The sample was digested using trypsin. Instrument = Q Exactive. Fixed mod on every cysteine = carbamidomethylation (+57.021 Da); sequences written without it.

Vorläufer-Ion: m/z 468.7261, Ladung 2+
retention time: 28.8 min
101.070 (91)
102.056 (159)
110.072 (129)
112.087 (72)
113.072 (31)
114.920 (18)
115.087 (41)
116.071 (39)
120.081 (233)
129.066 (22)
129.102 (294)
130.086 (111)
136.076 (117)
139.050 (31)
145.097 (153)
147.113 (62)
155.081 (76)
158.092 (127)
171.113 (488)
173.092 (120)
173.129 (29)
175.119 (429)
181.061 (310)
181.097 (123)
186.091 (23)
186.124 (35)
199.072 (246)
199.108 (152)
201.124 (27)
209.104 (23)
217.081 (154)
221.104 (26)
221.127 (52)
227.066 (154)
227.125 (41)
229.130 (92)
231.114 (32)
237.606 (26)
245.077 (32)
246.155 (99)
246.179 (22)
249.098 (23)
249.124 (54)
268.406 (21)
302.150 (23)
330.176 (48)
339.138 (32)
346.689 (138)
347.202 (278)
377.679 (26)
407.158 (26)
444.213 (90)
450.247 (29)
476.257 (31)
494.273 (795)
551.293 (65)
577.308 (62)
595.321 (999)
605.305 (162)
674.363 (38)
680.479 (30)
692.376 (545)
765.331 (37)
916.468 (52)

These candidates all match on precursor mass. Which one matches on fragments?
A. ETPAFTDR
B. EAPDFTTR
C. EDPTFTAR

EDPTFTAR, option C.

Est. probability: 0.99
Fragment assignments:
102.06: a1
112.09: Imm-R-NH3
120.08: Imm-F
145.10: int TA-CO
155.08: int TA-H2O
158.09: y1-NH3
171.11: int PT-CO
173.09: int TA
175.12: y1
181.10: int PT-H2O
199.11: int PT
217.08: a2
221.13: int TF-CO
227.07: b2-H2O
229.13: y2-NH3
231.11: int TF-H2O
245.08: b2
246.16: y2
249.12: int TF
330.18: y3-NH3
346.69: y6 2+
347.20: y3
476.26: y4-H2O
494.27: y4
577.31: y5-H2O
595.32: y5
674.36: y6-H2O
692.38: y6